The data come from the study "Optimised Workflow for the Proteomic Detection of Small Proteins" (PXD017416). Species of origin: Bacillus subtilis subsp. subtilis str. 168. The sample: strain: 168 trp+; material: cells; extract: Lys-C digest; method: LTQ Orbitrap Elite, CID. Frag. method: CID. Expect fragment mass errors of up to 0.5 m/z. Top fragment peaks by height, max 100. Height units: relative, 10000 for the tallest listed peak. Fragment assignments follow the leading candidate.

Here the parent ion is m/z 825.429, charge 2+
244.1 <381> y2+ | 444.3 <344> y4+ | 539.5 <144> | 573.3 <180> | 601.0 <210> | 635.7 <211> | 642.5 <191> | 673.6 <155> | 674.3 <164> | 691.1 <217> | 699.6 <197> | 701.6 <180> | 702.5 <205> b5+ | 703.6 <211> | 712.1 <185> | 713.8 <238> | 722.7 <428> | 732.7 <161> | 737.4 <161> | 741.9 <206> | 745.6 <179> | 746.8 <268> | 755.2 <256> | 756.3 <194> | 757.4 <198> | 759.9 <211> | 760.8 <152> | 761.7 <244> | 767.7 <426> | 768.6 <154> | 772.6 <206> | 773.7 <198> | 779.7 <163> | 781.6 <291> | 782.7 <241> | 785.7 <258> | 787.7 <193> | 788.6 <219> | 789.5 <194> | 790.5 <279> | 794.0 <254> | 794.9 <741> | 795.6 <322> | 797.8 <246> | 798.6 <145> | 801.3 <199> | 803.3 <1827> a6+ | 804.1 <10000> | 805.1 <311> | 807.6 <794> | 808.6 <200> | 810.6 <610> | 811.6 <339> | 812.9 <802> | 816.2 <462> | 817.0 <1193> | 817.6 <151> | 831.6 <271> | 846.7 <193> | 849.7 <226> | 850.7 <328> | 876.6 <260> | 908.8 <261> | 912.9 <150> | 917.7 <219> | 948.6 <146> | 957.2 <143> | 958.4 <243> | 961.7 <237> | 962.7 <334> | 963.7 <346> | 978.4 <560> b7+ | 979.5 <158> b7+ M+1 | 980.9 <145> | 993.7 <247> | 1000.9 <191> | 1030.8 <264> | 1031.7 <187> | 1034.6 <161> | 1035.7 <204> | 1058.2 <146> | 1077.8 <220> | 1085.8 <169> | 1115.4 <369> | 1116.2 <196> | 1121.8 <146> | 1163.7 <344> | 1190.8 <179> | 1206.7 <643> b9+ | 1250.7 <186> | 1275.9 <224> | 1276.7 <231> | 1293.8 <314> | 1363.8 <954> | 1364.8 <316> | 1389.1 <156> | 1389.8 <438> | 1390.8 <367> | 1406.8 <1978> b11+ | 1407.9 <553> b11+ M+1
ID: [+43.0058]-YPREIEFVESLPK 80%